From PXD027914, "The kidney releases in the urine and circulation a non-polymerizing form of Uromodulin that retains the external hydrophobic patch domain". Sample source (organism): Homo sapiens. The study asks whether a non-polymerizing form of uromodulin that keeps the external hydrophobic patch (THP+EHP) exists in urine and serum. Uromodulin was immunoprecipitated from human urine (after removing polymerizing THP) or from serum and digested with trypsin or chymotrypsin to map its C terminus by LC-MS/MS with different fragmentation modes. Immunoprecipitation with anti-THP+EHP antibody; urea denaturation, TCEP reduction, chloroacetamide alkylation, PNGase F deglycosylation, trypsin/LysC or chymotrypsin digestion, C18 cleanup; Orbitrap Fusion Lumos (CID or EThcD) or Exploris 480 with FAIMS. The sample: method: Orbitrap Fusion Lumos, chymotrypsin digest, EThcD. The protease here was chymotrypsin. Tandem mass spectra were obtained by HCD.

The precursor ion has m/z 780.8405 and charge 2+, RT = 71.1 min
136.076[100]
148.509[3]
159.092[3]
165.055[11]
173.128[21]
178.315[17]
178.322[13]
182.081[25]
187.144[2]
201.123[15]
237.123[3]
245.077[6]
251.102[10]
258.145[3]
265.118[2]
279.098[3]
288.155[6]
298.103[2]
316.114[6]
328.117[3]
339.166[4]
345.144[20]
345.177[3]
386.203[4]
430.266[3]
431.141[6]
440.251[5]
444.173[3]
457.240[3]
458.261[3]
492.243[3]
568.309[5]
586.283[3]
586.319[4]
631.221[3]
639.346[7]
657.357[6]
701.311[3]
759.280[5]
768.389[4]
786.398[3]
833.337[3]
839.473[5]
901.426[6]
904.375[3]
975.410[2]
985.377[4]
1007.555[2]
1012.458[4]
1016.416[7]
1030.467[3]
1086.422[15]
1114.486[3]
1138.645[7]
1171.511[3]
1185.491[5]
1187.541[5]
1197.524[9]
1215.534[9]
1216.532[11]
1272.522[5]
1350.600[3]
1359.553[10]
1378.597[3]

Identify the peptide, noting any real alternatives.
TVSGLQAEDEADYY
Match confidence: 99%
Runners-up: none

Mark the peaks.
ion	m/z
y1	182.081
y2	345.144
b2	201.123
b3	288.155
b4	345.177
b5	458.261
b6	586.319
b7	657.357
b8	786.398
b9	901.426
b10	1030.467
b12	1216.532
b5-H2O	440.251
b6-H2O	568.309
b7-H2O	639.346
b8-H2O	768.389
b10-H2O	1012.458
a2	173.128
a5	430.266
internal ED	245.077
internal DY-CO	251.102
internal SGL	258.145
internal DY	279.098
internal AED-H2O	298.103
internal AED	316.114
internal SGLQ	386.203
internal DEAD	431.141
internal QAED	444.173
imm(Y)	136.076

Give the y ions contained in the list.
y1 and y2.

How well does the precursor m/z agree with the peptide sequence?
The deviation from the calculated m/z of 780.8387 is +2.4 ppm.

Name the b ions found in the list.
b2, b3, b4, b5, b6, b7, b8, b9, b10 and b12.